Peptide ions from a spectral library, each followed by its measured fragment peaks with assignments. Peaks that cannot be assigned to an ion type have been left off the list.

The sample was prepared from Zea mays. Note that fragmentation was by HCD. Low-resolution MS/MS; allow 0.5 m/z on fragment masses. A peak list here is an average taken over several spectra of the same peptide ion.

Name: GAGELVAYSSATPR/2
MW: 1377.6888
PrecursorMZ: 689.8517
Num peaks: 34
136.09 4 Imm-Y
175.20 3 y1
186.16 8 b3
254.26 4 y2-H2O
255.24 9 y2-NH3
272.27 11 y2
287.21 6 a4
297.23 5 b4-H2O
315.24 11 b4
356.25 2 y3-NH3
373.30 5 y3
400.33 9 a5
410.32 6 b5-H2O
428.31 9 b5
444.31 4 y4
499.37 8 a6
509.37 4 b6-H2O
527.40 4 b6
531.40 10 y5
580.43 2 b7-H2O
618.45 26 y6
619.44 5 y6 M+1
763.49 3 y7-H2O
781.50 46 y7
782.48 12 y7 M+1
834.50 4 y8-H2O
852.53 100 y8
853.48 28 y8 M+1
907.56 3 a10
933.59 2 y9-H2O
951.61 58 y9
952.57 19 y9 M+1
1064.67 22 y10
1065.63 9 y10 M+1
Assignment confidence: 0.99

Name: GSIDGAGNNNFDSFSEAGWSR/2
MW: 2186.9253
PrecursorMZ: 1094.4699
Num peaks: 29
175.17 27 y1
240.16 14 b3-H2O
262.18 43 y2
412.25 13 b5-H2O
430.21 14 b5
448.32 18 y3
483.23 19 b6-H2O
505.33 80 y4
506.28 15 y4 M+1
540.31 13 b7-H2O
576.42 70 y5
705.31 50 y6
769.32 14 b9-NH3
792.45 69 y7
793.28 17 y7 M+1
939.64 45 y8
1013.68 14 y19-H2O 2+
1026.50 86 y9
1027.51 28 y9 M+1
1141.55 100 y10
1142.61 38 y10 M+1
1288.58 55 y11
1289.65 28 y11 M+1
1402.64 48 y12
1403.70 26 y12 M+1
1516.73 39 y13
1517.73 32 y13 M+1
1687.80 42 y15
1688.77 13 y15 M+1
Assignment confidence: 0.99

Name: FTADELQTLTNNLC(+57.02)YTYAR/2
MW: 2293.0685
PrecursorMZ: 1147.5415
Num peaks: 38
136.03 9 Imm-Y
175.15 19 y1
221.21 8 a2
231.14 13 b2-H2O
246.19 19 y2
249.16 14 b2
409.25 21 y3
417.23 14 b4-H2O
435.27 14 b4
510.33 21 y4
546.33 12 b5-H2O
564.30 11 b5
649.38 8 a6
659.50 14 b6-H2O
673.49 18 y5
674.44 8 y5 M+1
677.43 10 b6
833.51 38 y6
888.51 8 b8-H2O
889.65 8 b8-NH3
946.56 16 y7
947.59 10 y7 M+1
1060.48 26 y8
1061.63 10 y8 M+1
1174.62 43 y9
1175.71 16 y9 M+1
1258.69 13 y10-NH3
1275.69 100 y10
1276.71 32 y10 M+1
1371.70 8 y11-NH3
1388.77 58 y11
1389.77 24 y11 M+1
1471.78 8 y12-H2O
1489.83 80 y12
1490.83 25 y12 M+1
1600.88 17 y13-NH3
1617.86 48 y13
1618.87 16 y13 M+1
Assignment confidence: 0.99